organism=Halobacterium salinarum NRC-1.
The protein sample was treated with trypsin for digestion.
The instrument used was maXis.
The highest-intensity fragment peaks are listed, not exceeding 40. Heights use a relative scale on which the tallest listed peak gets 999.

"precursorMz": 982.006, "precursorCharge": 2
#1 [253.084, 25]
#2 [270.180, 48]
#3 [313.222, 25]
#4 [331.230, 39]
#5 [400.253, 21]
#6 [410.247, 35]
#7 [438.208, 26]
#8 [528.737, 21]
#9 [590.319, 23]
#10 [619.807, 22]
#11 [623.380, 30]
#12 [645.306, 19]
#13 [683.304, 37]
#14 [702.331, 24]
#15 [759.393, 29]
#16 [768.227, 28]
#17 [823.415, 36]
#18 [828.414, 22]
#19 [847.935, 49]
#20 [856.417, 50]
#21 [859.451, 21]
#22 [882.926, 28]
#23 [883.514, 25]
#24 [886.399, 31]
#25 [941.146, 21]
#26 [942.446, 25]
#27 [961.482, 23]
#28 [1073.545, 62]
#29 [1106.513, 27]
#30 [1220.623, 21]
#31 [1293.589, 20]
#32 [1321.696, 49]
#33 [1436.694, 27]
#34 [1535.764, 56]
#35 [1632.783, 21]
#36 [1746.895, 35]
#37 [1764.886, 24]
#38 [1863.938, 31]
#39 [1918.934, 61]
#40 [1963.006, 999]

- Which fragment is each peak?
  270.18 b3 | 313.22 y3-H2O | 331.23 y3 | 823.42 y7 | 1220.62 y10 | 1436.69 y12 | 1535.76 y13 | 1632.78 b15 | 1863.94 y17 | 1963.01 parent

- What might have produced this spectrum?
  VVAASVDTFLHYAEEIAK (99%)